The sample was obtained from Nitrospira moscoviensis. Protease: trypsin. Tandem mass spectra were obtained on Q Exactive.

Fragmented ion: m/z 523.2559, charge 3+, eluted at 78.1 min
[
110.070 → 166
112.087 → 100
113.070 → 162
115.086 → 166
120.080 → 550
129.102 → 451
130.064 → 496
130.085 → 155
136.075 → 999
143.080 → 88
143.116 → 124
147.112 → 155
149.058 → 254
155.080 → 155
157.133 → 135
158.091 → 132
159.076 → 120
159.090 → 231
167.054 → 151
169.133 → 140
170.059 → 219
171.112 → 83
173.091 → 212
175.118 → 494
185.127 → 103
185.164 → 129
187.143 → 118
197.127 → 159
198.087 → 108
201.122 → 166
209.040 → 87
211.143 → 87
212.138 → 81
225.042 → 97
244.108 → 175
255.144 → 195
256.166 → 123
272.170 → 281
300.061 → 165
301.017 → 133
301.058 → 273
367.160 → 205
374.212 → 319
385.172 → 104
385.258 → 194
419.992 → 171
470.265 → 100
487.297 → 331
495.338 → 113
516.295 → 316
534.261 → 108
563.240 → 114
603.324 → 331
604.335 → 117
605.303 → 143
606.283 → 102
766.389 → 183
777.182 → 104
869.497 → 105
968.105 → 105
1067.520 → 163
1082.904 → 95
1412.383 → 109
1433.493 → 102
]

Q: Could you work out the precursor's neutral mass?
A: From (m/z − 1.00728) × 3 we get 1566.746 Da.

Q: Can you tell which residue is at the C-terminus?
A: Arginine (R)

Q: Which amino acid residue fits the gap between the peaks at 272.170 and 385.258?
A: Observed difference: 113.088. Matching residue: leucine or isoleucine (L/I). Residue mass: 113.084.

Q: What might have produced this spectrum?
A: GTGWVTAEYSMLPR, probability 0.99

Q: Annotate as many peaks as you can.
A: imm. Y 136.075 | y(1) 175.118 | y(5) 603.324 | y(4) 516.295 | y(2) 272.170 | imm. W 159.090 | y(2)-NH3 255.144 | y(3) 385.258 | y(6) 766.389 | y(9) 1067.520 | y(1)-NH3 158.091 | b(2) 159.076 | b(3)-H2O 198.087 | y(9) 2+ 534.261 | imm. R-NH3 112.087

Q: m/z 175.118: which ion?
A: The signal at m/z 175.118 is annotated y(1): the last residue (R), charge 1+.